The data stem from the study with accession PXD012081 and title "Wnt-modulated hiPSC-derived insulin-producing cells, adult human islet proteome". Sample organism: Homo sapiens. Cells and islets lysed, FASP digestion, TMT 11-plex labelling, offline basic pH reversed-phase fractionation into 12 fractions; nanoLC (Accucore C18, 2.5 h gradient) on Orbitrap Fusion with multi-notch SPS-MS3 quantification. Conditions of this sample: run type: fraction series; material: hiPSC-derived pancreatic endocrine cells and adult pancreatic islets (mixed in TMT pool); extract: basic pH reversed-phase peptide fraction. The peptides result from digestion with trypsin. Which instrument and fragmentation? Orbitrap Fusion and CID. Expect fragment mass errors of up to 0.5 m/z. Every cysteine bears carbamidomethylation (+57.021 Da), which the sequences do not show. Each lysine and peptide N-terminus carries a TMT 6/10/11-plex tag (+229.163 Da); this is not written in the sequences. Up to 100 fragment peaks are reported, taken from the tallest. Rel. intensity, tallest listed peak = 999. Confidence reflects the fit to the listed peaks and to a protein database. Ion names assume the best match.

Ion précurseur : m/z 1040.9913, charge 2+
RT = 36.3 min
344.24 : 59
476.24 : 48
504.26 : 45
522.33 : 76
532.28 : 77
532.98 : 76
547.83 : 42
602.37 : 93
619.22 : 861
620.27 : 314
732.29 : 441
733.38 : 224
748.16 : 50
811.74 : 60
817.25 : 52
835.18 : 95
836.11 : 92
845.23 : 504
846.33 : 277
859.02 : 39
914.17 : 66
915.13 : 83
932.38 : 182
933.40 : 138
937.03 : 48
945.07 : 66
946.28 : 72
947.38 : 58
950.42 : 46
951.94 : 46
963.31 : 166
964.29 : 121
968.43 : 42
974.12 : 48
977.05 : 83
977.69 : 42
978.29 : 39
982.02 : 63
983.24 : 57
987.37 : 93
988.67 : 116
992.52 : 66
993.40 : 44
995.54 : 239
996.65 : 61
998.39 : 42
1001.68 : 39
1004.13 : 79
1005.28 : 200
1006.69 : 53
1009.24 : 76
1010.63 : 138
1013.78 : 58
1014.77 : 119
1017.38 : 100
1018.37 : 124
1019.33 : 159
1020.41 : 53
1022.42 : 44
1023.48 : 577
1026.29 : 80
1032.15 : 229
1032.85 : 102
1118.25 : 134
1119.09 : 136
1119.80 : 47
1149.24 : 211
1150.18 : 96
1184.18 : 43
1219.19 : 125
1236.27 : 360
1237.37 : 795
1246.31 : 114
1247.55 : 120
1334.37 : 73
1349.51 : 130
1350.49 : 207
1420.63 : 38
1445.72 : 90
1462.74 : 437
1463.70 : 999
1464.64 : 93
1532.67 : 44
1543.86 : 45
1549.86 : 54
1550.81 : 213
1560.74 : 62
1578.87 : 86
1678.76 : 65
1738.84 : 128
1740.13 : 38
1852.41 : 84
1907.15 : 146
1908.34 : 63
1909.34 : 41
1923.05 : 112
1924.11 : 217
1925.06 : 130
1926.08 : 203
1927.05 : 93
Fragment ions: 532.28 = y4; 748.16 = y6; 835.18 = y7; 963.31 = y8; 1149.24 = y10; 1236.27 = y11; 1349.51 = y12; 1462.74 = y13; 344.24 = b1; 504.26 = b2; 619.22 = b3; 732.29 = b4; 845.23 = b5; 932.38 = b6; 1118.25 = b8; 1246.31 = b9; 1420.63 = b11; 946.28 = y8-NH3; 1560.74 = y14-NH3; 1532.67 = b12-NH3; 476.24 = a2; 1032.15 = precursor-H2O²⁺; 620.27 = b3 iso1; 733.38 = b4 iso1; 846.33 = b5 iso1; 933.40 = b6 iso1; 964.29 = y8 iso1; 1150.18 = y10 iso1
Interpretation: NCDLISGEQSSEQTQR [very high]
PTMs: only the fixed ones
Elemental formula: C79[13C]4H138N25[15N]O34S
Calculated mass: 2079.9694 Da
Error: -0.7 ppm
Intensity explained: 40%
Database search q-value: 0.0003
Protein: Zinc finger protein 770 (ZNF770, Q6IQ21)
Order not fixed by the main ion series: G7-E8, Q13-R16